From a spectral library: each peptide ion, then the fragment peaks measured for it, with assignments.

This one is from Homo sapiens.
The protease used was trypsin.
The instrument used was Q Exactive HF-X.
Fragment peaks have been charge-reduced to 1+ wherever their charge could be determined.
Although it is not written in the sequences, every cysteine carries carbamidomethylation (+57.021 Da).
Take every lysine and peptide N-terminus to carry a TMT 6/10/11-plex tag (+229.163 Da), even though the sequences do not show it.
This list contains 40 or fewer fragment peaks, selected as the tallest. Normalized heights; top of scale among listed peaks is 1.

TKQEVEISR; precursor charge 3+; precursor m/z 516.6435
625.327 1.00
1547.918 0.76 <precursor>
1390.794 0.58
230.171 0.55 <intact tag>
463.309 0.43
110.071 0.37
262.152 0.32 <y2>
1173.691 0.32 <b6>
945.579 0.28 <b4>
175.119 0.27 <y1>
1393.799 0.26
710.416 0.26
511.284 0.25
604.351 0.24
617.384 0.24
607.316 0.20
376.276 0.20
546.346 0.18
597.332 0.17
693.390 0.17
738.412 0.15
367.230 0.14
1044.647 0.13 <b5>
375.236 0.12 <y3>
741.411 0.12
214.643 0.11
138.055 0.11
158.093 0.10 <y1-NH3>
867.453 0.10
1145.696 0.10 <a6>
102.055 0.09 <E immonium>
1233.665 0.09
245.125 0.08 <y2-NH3>
173.150 0.08
713.415 0.08
1237.689 0.08
184.119 0.07
743.407 0.07
917.583 0.07 <a4>
1372.779 0.07
Confidence: very high, 99%

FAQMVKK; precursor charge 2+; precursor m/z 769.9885
1538.975 1.00 <precursor>
230.171 0.46 <intact tag>
1382.851 0.37
1380.845 0.19
377.240 0.10 <b1>
376.276 0.08 <y1>
576.336 0.08 <b3>
733.536 0.07 <y2>
448.277 0.06 <b2>
707.377 0.06 <b4>
1309.811 0.06
349.245 0.05 <a1>
963.645 0.05 <y4>
1162.741 0.05 <y6>
1163.707 0.05 <b6>
806.446 0.05 <b5>
832.604 0.04 <y3>
1181.715 0.04
1091.704 0.04 <y5>
173.150 0.03
155.126 0.03
301.208 0.03
188.160 0.03
1363.825 0.03
156.123 0.03
112.087 0.02
186.153 0.02
414.293 0.02
1521.952 0.02
158.136 0.02
176.160 0.02
420.282 0.02 <a2>
581.875 0.02 <y6++>
1008.581 0.02
1365.838 0.02
158.130 0.02
548.340 0.02 <a3>
1384.856 0.02
576.408 0.02
175.157 0.02
Confidence: very high, 99%

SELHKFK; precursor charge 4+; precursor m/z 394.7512
230.171 1.00 <intact tag>
215.107 0.74
110.072 0.54 <H immonium>
376.277 0.21 <y1>
446.246 0.15 <b2>
175.119 0.14
161.013 0.08
633.925 0.07
317.204 0.07 <b1>
306.242 0.07
140.316 0.06
331.131 0.06
120.081 0.06 <F immonium>
418.252 0.06 <a2>
238.877 0.05
157.126 0.05
332.015 0.05
440.805 0.05 <y3++>
516.307 0.05
474.330 0.05
112.087 0.05
370.318 0.05
166.297 0.05
536.163 0.04
244.268 0.04
158.565 0.04
136.076 0.04
115.634 0.04
303.081 0.04
308.104 0.04
742.748 0.04
100.917 0.04
158.815 0.04
239.887 0.04
155.138 0.04
109.234 0.04
111.108 0.04
Confidence: high, 95%

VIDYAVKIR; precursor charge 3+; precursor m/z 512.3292
230.171 1.00 <intact tag>
1534.974 0.82 <precursor>
978.632 0.79 <y6>
1379.856 0.68
557.351 0.58 <b3>
175.119 0.50 <y1>
136.076 0.34 <Y immonium>
329.239 0.27 <b1>
1206.743 0.26 <y8>
720.414 0.20 <b4>
1247.779 0.19 <b7>
301.244 0.19 <a1>
1376.846 0.19
1093.660 0.19 <y7>
110.072 0.17
791.452 0.16 <b5>
120.081 0.13
376.277 0.12
414.292 0.12
442.323 0.12 <b2>
1144.755 0.11
1047.706 0.10
1226.734 0.10
1362.835 0.10
386.261 0.10
628.436 0.09 <y3-NH3>
603.295 0.09
1305.810 0.09
824.514 0.09
815.568 0.09 <y5>
1220.725 0.08
343.255 0.08
469.298 0.07
821.506 0.07
173.150 0.07
1224.741 0.06
1219.789 0.06 <a7>
528.374 0.06 <int AVK>
158.093 0.06 <y1-NH3>
497.284 0.06
Confidence: very high, 99%

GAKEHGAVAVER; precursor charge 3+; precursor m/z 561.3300
1682.983 1.00
1525.856 0.86
175.119 0.47 <y1>
230.171 0.38 <intact tag>
1528.864 0.38
215.163 0.25
1038.613 0.24 <b6>
1110.653 0.19
215.172 0.18
640.884 0.18
1208.717 0.16 <b8>
1663.970 0.15
110.072 0.13 <H immonium>
754.926 0.10
529.805 0.10
1109.650 0.09 <b7>
133.086 0.09
839.457 0.09
727.914 0.08
1368.738 0.06
591.365 0.06
701.394 0.06 <y7>
548.318 0.06
838.459 0.06 <y8>
303.079 0.06
491.297 0.06 <b5++>
173.150 0.06
158.093 0.05 <y1-NH3>
1374.736 0.05
690.413 0.05
1639.031 0.04
328.203 0.04
158.137 0.04
1466.516 0.04
520.923 0.04
541.834 0.04
855.281 0.04
1343.964 0.04
156.124 0.04
112.881 0.04
Confidence: very high, 99%